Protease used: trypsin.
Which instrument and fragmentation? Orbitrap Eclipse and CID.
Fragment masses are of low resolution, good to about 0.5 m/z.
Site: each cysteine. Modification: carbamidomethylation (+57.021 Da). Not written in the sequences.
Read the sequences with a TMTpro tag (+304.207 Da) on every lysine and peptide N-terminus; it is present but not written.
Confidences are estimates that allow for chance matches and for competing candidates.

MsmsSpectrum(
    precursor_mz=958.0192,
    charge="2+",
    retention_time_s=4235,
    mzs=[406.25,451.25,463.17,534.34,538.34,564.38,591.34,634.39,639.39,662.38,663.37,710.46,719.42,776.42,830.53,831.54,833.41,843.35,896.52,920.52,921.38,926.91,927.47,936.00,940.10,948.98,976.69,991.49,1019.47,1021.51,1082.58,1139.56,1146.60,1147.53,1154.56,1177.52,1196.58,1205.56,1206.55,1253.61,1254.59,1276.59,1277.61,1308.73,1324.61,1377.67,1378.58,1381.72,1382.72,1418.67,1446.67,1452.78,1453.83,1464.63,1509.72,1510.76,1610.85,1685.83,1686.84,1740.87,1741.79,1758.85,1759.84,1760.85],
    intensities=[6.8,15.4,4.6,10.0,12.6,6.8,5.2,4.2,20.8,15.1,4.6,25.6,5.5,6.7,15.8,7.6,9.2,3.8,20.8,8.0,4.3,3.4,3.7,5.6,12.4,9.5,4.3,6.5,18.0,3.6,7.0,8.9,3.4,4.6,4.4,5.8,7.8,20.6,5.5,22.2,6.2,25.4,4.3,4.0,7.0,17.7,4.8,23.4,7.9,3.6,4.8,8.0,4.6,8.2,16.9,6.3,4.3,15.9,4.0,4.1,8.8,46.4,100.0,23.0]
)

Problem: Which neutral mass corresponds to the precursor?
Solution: 1914.024 Da, where the mass equals 2 times (m/z − 1.00728).

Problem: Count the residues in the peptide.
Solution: Its length is 14 residues.

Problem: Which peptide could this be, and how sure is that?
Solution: TGAGAGGGWWATSK
Confidence in the match: 0.99

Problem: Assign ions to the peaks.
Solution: 406.25 (b1), 451.25 (y1), 463.17 (b2), 534.34 (b3), 538.34 (y2), 591.34 (b4), 634.39 (a5), 639.39 (y3), 662.38 (b5), 663.37 (b5 M+1), 710.46 (y4), 719.42 (b6), 776.42 (b7), 833.41 (b8), 896.52 (y5), 948.98 (prec-H2O 2+), 991.49 (a9), 1019.47 (b9), 1082.58 (y6), 1139.56 (y7), 1177.52 (a10), 1196.58 (y8), 1205.56 (b10), 1206.55 (b10 M+1), 1253.61 (y9), 1254.59 (y9 M+1), 1276.59 (b11), 1277.61 (b11 M+1), 1324.61 (y10), 1377.67 (b12), 1378.58 (b12 M+1), 1381.72 (y11), 1382.72 (y11 M+1), 1446.67 (b13-H2O), 1452.78 (y12), 1453.83 (y12 M+1), 1464.63 (b13), 1509.72 (y13), 1510.76 (y13 M+1)

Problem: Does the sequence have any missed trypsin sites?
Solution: It has none.

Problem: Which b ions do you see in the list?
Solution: b1, b2, b3, b4, b5, b6, b7, b8, b9, b10, b11, b12 and b13.

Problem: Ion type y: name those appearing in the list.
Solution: y1, y2, y3, y4, y5, y6, y7, y8, y9, y10, y11, y12 and y13.

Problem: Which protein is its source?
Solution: Zinc metalloproteinase / aureolysin (KY5_6977c, A0A291QKM1), residues 639 to 652.